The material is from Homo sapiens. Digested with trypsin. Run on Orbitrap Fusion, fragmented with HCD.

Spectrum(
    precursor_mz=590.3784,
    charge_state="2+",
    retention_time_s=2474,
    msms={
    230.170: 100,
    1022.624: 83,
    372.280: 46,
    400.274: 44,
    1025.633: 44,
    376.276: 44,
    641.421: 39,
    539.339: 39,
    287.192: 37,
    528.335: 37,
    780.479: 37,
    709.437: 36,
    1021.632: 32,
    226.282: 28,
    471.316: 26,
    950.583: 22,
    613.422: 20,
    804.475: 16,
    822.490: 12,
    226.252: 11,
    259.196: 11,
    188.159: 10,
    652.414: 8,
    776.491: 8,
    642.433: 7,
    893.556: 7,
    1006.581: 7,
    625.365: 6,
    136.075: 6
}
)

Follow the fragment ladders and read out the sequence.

From precursor m/z 590.3784 and charge 2+, the neutral mass comes to 1178.742 Da.

y series, C-terminal residue first, counted from water plus a proton (19.018):
y1 376.276: +357.258 = K(+229.16)
y2 539.339: +163.063 = Y
y3 652.414: +113.075 = L/I
y4 709.437: +57.023 = G
y5 780.479: +71.042 = A
y6 893.556: +113.077 = L/I
From: last y ion; to: whole peptide (MH+); difference: 286.19 = G with the terminal +229.16

In the b series, reading runs from the N-terminus and begins at a proton (1.007):
b1 287.192: +286.185 = G with the terminal +229.16
b2 400.274: +113.082 = L/I
b3 471.316: +71.042 = A
b4 528.335: +57.019 = G
b5 641.421: +113.086 = L/I
b6 804.475: +163.054 = Y
The gap from the last b ion to the whole peptide (MH+, less water) is 357.26, which corresponds to K(+229.16)

Peptide: (tmt)-GIAGLYK(tmt) | calculated mass: 1178.743 Da. Caveat: nothing in these steps tells L from I.

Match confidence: 0.99
Fragment annotation: 376.276 [y1], 539.339 [y2], 652.414 [y3], 709.437 [y4], 780.479 [y5], 893.556 [y6], 287.192 [b1], 400.274 [b2], 471.316 [b3], 528.335 [b4], 641.421 [b5], 804.475 [b6], 259.196 [a1], 372.280 [a2], 613.422 [a5], 136.075 [imm(Y)], 230.170 [intact tag]